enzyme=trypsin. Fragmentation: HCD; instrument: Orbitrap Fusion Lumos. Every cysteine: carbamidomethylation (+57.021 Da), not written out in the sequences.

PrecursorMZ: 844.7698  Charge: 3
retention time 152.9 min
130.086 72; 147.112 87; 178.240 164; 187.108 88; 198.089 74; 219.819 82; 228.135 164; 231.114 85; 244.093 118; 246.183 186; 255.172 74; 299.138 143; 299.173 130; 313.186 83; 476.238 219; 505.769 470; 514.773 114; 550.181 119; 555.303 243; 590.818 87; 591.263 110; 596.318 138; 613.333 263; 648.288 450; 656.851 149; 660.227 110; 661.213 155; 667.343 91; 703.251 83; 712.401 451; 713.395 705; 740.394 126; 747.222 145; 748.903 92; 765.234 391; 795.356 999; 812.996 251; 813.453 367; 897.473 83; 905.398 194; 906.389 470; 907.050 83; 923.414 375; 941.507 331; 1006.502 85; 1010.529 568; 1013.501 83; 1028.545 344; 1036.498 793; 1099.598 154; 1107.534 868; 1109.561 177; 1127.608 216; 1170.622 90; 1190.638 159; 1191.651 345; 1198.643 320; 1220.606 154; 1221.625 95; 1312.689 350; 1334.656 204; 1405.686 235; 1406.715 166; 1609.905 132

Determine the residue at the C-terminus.
Lysine, symbol K.

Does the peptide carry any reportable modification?
No.

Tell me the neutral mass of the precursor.
2531.288 Da. Working: subtract the proton mass 1.00728 from the m/z, then multiply by 3.

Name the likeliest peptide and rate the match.
IRVEDVTQSVANLALQFGDDDVK (confidence 99%)

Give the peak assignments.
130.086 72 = y(1)-NH3+; 147.112 87 = y(1)+; 178.240 164 = none; 187.108 88 = int(SV); 198.089 74 = none; 219.819 82 = none; 228.135 164 = int(NL); 231.114 85 = none; 244.093 118 = none; 246.183 186 = y(2)+; 255.172 74 = none; 299.138 143 = none; 299.173 130 = int(ANL); 313.186 83 = int(ALQ); 476.238 219 = y(4)+; 505.769 470 = b(9)-H2O++; 514.773 114 = b(9)++; 550.181 119 = none; 555.303 243 = b(10)-H2O++; 590.818 87 = b(11)-H2O++; 591.263 110 = y(5)+; 596.318 138 = none; 613.333 263 = b(5)+; 648.288 450 = y(6)+; 656.851 149 = b(12)++; 660.227 110 = none; 661.213 155 = none; 667.343 91 = none; 703.251 83 = none; 712.401 451 = b(6)+; 713.395 705 = b(13)++; 740.394 126 = b(14)-NH3++; 747.222 145 = none; 748.903 92 = b(14)++; 765.234 391 = none; 795.356 999 = y(7)+; 812.996 251 = none; 813.453 367 = b(7)+; 897.473 83 = none; 905.398 194 = y(8)-H2O+; 906.389 470 = y(8)-NH3+; 907.050 83 = none; 923.414 375 = y(8)+; 941.507 331 = b(8)+; 1006.502 85 = none; 1010.529 568 = b(9)-H2O+; 1013.501 83 = none; 1028.545 344 = b(9)+; 1036.498 793 = y(9)+; 1099.598 154 = none; 1107.534 868 = y(10)+; 1109.561 177 = none; 1127.608 216 = b(10)+; 1170.622 90 = none; 1190.638 159 = none; 1191.651 345 = none; 1198.643 320 = b(11)+; 1220.606 154 = y(11)+; 1221.625 95 = none; 1312.689 350 = b(12)+; 1334.656 204 = y(12)+; 1405.686 235 = y(13)+; 1406.715 166 = none; 1609.905 132 = b(15)+